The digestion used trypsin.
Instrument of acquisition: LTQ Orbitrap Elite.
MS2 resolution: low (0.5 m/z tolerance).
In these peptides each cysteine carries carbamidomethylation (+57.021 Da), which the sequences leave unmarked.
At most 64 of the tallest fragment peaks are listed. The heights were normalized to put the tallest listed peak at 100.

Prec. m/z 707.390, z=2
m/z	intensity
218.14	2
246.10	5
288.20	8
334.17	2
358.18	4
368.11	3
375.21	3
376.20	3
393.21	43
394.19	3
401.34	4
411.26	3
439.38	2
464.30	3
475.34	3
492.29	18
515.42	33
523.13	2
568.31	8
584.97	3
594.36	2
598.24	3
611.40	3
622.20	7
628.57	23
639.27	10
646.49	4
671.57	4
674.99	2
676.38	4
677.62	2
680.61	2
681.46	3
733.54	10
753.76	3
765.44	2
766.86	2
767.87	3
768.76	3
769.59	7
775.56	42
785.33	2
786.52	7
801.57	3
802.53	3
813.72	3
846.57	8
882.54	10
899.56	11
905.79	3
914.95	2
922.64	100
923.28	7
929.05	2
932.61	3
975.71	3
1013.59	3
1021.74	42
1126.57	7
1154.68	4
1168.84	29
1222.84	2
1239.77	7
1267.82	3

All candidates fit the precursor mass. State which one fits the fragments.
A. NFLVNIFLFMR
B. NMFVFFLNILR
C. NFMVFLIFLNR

It's B: NMFVFFLNILR. b and y ions that find a matching peak: 2 for A, 18 for B and 7 for C.

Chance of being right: 0.99
Peak labels:
a2	218.14
b2	246.10
y2	288.20
b3-H2O	375.21
b3	393.21
b3 isotope	394.19
y3	401.34
a4	464.30
b4-NH3	475.34
b4	492.29
y4	515.42
y9^2	584.97
y5	628.57
b5	639.27
y6	775.56
b6	786.52
b7-NH3	882.54
b7	899.56
y7	922.64
b8	1013.59
y8	1021.74
b9	1126.57
y9	1168.84
b10	1239.77